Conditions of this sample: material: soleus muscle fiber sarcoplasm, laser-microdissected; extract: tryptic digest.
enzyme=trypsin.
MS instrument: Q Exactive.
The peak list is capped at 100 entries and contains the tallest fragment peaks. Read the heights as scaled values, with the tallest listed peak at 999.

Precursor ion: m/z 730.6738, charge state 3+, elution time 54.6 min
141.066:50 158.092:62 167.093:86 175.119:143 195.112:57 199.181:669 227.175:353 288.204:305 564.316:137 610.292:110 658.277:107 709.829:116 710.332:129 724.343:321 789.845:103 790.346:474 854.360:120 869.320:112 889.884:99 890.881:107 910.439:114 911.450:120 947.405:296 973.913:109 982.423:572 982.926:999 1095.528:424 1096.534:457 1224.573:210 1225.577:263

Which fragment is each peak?
y(1): 175.119
y(2): 288.204
y(4): 564.316
y(5): 724.343
y(7): 910.439
y(9): 1095.528
y(10): 1224.573
y(11) 2+: 709.829
y(12) 2+: 789.845
y(13) 2+: 854.360
y(14) 2+: 889.884
y(16) 2+: 982.423
b(2): 227.175
y(1)-NH3: 158.092
y(16)-NH3 2+: 973.913
a(2): 199.181
y(11) 2+ isotope: 710.332
y(7) isotope: 911.450
y(16) 2+ isotope: 982.926
y(9) isotope: 1096.534
y(10) isotope: 1225.577

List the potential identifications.
LLANAEC[Carbamidomethyl]H[Carbamidomethyl]EGQSVC[Carbamidomethyl]FEIR
Probability correct: 0.90

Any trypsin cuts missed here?
No.

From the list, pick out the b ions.
b2.

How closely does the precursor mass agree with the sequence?
Theoretical m/z 730.6737; mass error +0.1 ppm.